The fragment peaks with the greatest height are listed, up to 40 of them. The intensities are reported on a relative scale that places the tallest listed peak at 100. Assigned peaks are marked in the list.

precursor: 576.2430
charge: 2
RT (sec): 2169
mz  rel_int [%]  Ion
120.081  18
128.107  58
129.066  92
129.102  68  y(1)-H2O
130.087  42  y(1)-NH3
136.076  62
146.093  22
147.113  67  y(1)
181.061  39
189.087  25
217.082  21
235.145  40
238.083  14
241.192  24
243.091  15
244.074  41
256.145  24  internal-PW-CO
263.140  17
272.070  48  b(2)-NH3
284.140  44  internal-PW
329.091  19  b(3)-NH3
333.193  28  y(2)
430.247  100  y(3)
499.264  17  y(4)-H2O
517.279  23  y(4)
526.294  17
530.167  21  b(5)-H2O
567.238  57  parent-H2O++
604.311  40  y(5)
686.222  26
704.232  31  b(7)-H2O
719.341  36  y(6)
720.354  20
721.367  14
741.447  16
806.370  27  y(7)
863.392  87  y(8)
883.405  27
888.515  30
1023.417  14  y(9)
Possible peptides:
- QC[Carbamidomethyl]GSDSSPWK | very strong
Modifications: carbamidomethylation on C2
Formula: C47H70N14O18S
Share of listed intensity explained: 55%
Backbone bonds with an ion: 9 of 9
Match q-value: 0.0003
From protein: Transferrin (692564, O97158)
Species: Bombyx mori
Precursor neutral mass: 1150.471 Da
Stretches of unproven order: none

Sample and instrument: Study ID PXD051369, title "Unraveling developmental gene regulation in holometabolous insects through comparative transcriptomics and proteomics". organism=Bombyx mori. Recorded for this sample: material: whole animal; time: pupa, day 3 post-pupation; stage: pupa. Cleavage enzyme: trypsin. The instrument was Orbitrap Exploris 480, and the fragmentation method was HCD.